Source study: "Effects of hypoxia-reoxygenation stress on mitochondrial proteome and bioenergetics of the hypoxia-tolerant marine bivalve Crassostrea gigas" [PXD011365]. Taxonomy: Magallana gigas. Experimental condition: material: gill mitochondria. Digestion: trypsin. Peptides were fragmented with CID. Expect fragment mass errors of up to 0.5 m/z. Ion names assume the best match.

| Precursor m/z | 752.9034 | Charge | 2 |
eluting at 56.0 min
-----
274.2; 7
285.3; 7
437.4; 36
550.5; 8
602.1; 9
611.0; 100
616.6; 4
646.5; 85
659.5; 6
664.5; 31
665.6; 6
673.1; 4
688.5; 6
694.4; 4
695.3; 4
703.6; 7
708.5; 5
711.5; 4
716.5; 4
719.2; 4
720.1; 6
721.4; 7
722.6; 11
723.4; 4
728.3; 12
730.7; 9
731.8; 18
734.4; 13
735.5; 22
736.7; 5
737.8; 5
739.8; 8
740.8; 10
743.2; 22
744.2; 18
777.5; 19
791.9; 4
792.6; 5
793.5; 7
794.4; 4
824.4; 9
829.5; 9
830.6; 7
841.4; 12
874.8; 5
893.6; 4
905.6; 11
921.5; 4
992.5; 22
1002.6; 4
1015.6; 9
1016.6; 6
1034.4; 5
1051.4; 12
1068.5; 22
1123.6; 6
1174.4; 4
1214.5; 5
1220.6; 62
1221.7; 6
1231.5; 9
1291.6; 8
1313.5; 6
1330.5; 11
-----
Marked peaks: 611.0 [y10++], 646.5 [y11++ or y5-H2O], 1220.6 [y10], 437.4 [y3], 664.5 [y5], 1068.5 [b10], 992.5 [y8], 777.5 [y6], 841.4 [b8], 728.3 [b7], 1051.4 [b10-NH3], 1330.5 [b12], 905.6 [y7], 824.4 [b8-NH3], 1231.5 [b11], 602.1 [y10-H2O++], 550.5 [y4], 1291.6 [y11], 285.3 [b3], 703.6 [y12++], 274.2 [y2], 1221.7 [y10 M+1], 665.6 [y5 M+1], 1313.5 [b12-NH3], 1123.6 [y9], 1214.5 [b11-NH3]
Matches: {"VNAPMSQINLYVR": "almost certain, 99%"}
Monoisotopic mass: 1503.7868 Da
Backbone bonds with an ion: 12 of 12
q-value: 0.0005
Precursor neutral mass: 1503.792 Da